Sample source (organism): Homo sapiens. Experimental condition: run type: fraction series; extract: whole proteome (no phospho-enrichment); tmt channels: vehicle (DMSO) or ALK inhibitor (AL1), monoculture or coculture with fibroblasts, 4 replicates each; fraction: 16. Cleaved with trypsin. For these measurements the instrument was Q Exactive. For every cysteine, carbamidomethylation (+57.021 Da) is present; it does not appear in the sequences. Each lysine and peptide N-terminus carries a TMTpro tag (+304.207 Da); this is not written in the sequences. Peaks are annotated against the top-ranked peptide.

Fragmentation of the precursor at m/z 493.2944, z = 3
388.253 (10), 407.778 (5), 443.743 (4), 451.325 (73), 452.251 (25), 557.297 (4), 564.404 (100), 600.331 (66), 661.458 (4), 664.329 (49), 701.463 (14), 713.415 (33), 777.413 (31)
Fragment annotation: y1 +K = 451.325 | y2 +L = 564.404 | y3 +H = 701.463 | y4++ +L = 407.778 | b1 +M(+15.99) = 452.251 | b3 +PD = 664.329 | b4 +L = 777.413 | b3-CH4SO = 600.331 | b4-CH4SO = 713.415
Proposed peptide: M(+15.99)PDLHLK
Estimated confidence: 99%
Could also be: none
Mods: oxidation on M1
Chemical formula: C54[13C]14H114N12[15N]4O17S
Calculated monoisotopic mass: 1476.8620 Da
Error: -0.4 ppm
Intensity explained: 95%
Bond coverage: 5 of 6
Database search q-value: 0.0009
Protein match: Neuroblast differentiation-associated protein AHNAK (AHNAK, Q09666)
Organism: Homo sapiens
Observed mass: 1476.861 Da